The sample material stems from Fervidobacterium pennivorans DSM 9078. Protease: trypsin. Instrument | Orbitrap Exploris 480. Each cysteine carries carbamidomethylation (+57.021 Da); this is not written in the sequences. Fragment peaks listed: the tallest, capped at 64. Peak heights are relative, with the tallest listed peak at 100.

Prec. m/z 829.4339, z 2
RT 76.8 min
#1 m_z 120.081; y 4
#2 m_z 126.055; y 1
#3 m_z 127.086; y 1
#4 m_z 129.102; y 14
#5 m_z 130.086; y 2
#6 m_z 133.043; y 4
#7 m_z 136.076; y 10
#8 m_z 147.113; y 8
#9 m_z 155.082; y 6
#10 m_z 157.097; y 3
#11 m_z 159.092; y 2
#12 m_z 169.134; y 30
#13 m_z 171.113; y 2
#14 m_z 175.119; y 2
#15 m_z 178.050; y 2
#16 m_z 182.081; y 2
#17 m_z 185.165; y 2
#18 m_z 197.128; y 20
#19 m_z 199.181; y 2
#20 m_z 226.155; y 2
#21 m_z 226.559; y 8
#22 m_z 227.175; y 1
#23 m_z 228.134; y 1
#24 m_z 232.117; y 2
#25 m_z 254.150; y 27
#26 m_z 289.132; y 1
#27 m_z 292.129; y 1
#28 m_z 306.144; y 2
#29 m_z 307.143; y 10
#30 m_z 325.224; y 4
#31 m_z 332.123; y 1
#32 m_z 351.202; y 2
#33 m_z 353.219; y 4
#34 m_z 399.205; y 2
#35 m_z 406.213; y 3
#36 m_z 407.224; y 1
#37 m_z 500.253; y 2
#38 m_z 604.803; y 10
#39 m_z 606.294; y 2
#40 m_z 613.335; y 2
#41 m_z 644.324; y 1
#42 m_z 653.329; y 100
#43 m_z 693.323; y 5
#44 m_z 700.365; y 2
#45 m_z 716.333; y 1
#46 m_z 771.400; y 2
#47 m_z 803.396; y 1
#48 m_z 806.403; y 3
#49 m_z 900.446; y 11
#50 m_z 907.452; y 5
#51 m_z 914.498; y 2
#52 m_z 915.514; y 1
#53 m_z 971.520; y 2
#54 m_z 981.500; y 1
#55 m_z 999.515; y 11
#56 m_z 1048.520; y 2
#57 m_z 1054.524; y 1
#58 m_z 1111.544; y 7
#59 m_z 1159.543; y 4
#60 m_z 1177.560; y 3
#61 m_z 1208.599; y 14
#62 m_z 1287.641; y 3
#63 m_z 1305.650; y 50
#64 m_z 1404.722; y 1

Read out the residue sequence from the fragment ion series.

The uncharged mass of the precursor at m/z 829.4339 (2+) is 1656.853 Da.

Reading from the C-terminal end, the y series starts at water plus a proton (19.018):
y1 147.113: +128.095 = K
y2 307.143: +160.030 = C(+57.02)
y3 406.213: +99.070 = V
y5 606.294: +200.081 = a gap that could be A + E
y6 693.323: +87.029 = S
y7 806.403: +113.080 = L/I
y8 907.452: +101.049 = T
y9 1054.524: +147.072 = F
y10 1111.544: +57.020 = G
y11 1208.599: +97.055 = P
y12 1305.650: +97.051 = P
y13 1404.722: +99.072 = V
Between the last y ion and the whole peptide (MH+): 253.14 = a gap that could be P + R

b series, N-terminal end first, starting from the mass of a proton (1.007):
b 157.097: +156.090 = a gap that could be R, or G + V
b 254.150: +97.053 = P
b 353.219: +99.069 = V

What the steps support is (156.090 Da)PVPPGFTLS(200.081 Da)VCK; they leave the rest open. Leu and Ile weigh the same, so both are written L.

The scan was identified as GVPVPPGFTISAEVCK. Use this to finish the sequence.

Gap 156.090 -> GV (156.090)
Gap 200.081 -> AE (200.080)
Its calculated mass is 1656.855 Da, and the precursor gives 1656.853.

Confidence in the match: 99%
Fragment assignments: 120.081: imm. F, 127.086: internal PG-CO, 129.102: a2, 130.086: y1-NH3, 133.043: imm. C(cam), 147.113: y1, 155.082: internal PG, 157.097: b2, 169.134: internal VP-CO, 197.128: internal VP, 226.155: a3, 254.150: b3, 289.132: y2-H2O, 306.144: internal GFT, 307.143: y2, 325.224: a4, 351.202: internal VPPG, 353.219: b4, 399.205: internal PPGF, 406.213: y3, 500.253: internal PPGFT, 604.803: y11^2, 606.294: y5, 613.335: internal PPGFTI, 644.324: y12-H2O^2, 653.329: y12^2, 693.323: y6, 806.403: y7, 907.452: y8, 1054.524: y9, 1111.544: y10, 1208.599: y11, 1287.641: y12-H2O, 1305.650: y12, 1404.722: y13